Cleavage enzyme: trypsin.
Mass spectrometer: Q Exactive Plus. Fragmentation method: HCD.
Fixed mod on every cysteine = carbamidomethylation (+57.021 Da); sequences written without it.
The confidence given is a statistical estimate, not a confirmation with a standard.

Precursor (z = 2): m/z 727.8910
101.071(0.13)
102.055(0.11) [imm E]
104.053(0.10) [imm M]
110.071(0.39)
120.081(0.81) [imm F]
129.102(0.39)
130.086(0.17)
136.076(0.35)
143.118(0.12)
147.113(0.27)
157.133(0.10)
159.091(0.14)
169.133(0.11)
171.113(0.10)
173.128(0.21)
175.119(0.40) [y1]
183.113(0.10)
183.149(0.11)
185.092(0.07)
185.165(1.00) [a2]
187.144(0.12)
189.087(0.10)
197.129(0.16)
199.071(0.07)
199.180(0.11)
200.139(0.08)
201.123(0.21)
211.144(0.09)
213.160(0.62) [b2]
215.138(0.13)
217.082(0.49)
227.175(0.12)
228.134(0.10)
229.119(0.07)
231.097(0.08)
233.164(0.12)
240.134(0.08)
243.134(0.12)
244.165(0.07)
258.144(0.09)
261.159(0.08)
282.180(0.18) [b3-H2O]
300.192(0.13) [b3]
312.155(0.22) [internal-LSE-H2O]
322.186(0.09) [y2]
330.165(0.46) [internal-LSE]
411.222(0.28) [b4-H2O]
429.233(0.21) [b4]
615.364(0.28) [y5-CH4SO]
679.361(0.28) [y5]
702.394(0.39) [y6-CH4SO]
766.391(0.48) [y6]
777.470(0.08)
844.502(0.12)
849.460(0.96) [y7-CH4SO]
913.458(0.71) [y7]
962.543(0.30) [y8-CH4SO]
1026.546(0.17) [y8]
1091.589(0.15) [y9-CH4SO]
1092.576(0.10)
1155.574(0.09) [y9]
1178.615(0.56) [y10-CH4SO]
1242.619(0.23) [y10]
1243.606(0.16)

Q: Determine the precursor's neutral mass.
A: 1453.767 Da, the result of (m/z minus 1.00728) times 2.

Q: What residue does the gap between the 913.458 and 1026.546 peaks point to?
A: A difference of 113.088 is observed; it matches leucine or isoleucine (L/I), residue mass 113.084.

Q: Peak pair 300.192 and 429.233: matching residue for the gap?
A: The gap equals 129.041 and corresponds to glutamate (E), which has a residue mass of 129.043.

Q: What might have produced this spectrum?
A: VLSEIFSPM[Oxidation]LFR (0.99)

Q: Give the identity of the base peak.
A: m/z 185.165 = a2; the first 2 residues (VL), charge 1+, minus CO.

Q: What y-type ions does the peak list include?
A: y1, y2, y5, y6, y7, y8, y9 and y10.